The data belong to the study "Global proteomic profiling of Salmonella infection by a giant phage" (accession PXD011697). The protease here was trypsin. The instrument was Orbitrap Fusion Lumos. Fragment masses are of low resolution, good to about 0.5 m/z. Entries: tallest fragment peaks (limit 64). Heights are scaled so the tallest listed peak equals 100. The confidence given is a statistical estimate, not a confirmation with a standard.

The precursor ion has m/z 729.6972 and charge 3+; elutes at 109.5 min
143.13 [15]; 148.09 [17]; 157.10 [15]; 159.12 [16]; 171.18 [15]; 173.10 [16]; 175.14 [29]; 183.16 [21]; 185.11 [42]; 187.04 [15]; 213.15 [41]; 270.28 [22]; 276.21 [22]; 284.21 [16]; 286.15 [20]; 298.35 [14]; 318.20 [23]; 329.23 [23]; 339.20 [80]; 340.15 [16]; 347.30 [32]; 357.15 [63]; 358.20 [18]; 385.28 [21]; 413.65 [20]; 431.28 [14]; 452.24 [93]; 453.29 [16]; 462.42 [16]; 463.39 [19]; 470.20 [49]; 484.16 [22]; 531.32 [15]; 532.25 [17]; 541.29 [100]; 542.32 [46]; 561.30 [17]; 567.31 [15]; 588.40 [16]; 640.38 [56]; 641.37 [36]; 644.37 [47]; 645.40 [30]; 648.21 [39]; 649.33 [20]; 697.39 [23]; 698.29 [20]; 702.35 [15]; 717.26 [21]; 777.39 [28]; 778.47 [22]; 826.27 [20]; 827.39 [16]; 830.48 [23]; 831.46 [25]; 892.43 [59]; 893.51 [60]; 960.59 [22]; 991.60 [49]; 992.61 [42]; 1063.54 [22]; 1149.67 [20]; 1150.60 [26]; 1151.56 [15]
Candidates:
- [Delta:H(2)C(2)]-DAGSIAVGEVISAVDESVDATR | 90%
Calculated mass: 2186.0703 Da
Error: -0.2 ppm
Explained intensity: 52%
Backbone bonds with an ion: 15 of 21
Observed mass: 2186.070 Da
Fragment matches:
143.13 [15] <unknown>; 148.09 [17] <unknown>; 157.10 [15] <y1-H2O+>; 159.12 [16] <unknown>; 171.18 [15] <unknown>; 173.10 [16] <unknown>; 175.14 [29] <y1+>; 183.16 [21] <unknown>; 185.11 [42] <a2+>; 187.04 [15] <unknown>; 213.15 [41] <b2+>; 270.28 [22] <b3+>; 276.21 [22] <y2+>; 284.21 [16] <unknown>; 286.15 [20] <unknown>; 298.35 [14] <unknown>; 318.20 [23] <unknown>; 329.23 [23] <unknown>; 339.20 [80] <b4-H2O+>; 340.15 [16] <unknown>; 347.30 [32] <y3+>; 357.15 [63] <b4+>; 358.20 [18] <b4+ isotope>; 385.28 [21] <unknown>; 413.65 [20] <unknown>; 431.28 [14] <unknown>; 452.24 [93] <b5-H2O+>; 453.29 [16] <b5-H2O+ isotope>; 462.42 [16] <unknown>; 463.39 [19] <unknown>; 470.20 [49] <b5+>; 484.16 [22] <unknown>; 531.32 [15] <unknown>; 532.25 [17] <unknown>; 541.29 [100] <b6+>; 542.32 [46] <b6+ isotope>; 561.30 [17] <y5+>; 567.31 [15] <unknown>; 588.40 [16] <unknown>; 640.38 [56] <b7+>; 641.37 [36] <unknown>; 644.37 [47] <unknown>; 645.40 [30] <unknown>; 648.21 [39] <y6+ or b14++>; 649.33 [20] <unknown>; 697.39 [23] <b8+>; 698.29 [20] <unknown>; 702.35 [15] <unknown>; 717.26 [21] <unknown>; 777.39 [28] <y7+>; 778.47 [22] <unknown>; 826.27 [20] <unknown>; 827.39 [16] <unknown>; 830.48 [23] <unknown>; 831.46 [25] <unknown>; 892.43 [59] <y8+>; 893.51 [60] <unknown>; 960.59 [22] <unknown>; 991.60 [49] <y9+>; 992.61 [42] <unknown>; 1063.54 [22] <unknown>; 1149.67 [20] <y11+>; 1150.60 [26] <unknown>; 1151.56 [15] <unknown>